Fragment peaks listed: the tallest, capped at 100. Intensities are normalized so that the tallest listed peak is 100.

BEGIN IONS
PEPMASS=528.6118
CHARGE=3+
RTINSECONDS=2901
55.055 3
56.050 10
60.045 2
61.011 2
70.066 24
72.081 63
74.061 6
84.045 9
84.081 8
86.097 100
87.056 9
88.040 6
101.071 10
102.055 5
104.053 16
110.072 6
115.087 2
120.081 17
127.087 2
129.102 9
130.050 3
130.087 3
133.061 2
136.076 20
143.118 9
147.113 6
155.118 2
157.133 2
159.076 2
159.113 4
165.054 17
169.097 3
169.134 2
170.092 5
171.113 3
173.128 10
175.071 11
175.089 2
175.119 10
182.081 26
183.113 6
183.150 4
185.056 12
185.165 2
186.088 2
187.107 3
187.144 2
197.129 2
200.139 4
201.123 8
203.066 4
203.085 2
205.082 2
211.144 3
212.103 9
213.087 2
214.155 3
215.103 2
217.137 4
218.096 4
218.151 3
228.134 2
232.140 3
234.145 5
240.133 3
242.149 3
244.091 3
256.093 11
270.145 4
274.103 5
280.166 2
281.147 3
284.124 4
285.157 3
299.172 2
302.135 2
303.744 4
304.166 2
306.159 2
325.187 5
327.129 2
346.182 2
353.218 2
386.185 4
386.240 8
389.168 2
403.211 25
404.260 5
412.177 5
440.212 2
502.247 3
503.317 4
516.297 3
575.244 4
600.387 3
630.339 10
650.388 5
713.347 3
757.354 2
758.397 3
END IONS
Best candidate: LSSVDPNLQNIPMR [0.99]
PTMs: none; Error: -0.1 ppm; Intensity explained: 57%; From protein: DNA polymerase I (polA, A0ABM9MRW5); Location: 635-648; Organism: Fructobacillus tropaeoli; Residues whose order the peaks leave open: L1-S2, S3-D5, P6-N7
Ions assigned: 86.097 imm L/I, 72.081 imm V, 403.211 y3+, 70.066 imm P, 104.053 imm M, 175.071 internal-SS, 101.071 imm Q, 630.339 y5+, 175.119 y1+, 173.128 a2+, 87.056 imm N, 84.045 imm Q-NH3, 212.103 internal-PN, 201.123 b2+, 88.040 imm D, 183.113 b2-H2O+, 325.187 internal-PNL, 183.150 internal-IP-CO, 386.185 y3-NH3+, 200.139 internal-NL-CO, 270.145 b3-H2O+, 284.124 internal-SVD-H2O, 159.113 internal-SV-CO, 242.149 internal-LQ, 502.247 b5+, 516.297 y4+, 211.144 internal-IP, 187.107 internal-SV, 214.155 internal-LQ-CO, 758.397 y6+, 713.347 b7+, 169.097 internal-SV-H2O, 213.087 internal-DP, 302.135 internal-SVD, 228.134 internal-NL, 60.045 imm S, 215.103 internal-VD, 306.159 y2+, 440.212 internal-DPNL, 327.129 internal-DPN, 389.168 internal-SSVD

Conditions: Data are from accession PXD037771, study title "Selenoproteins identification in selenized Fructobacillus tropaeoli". organism=Fructobacillus tropaeoli. Cleaved with trypsin. MS instrument: Q Exactive HF | fragmentation: HCD.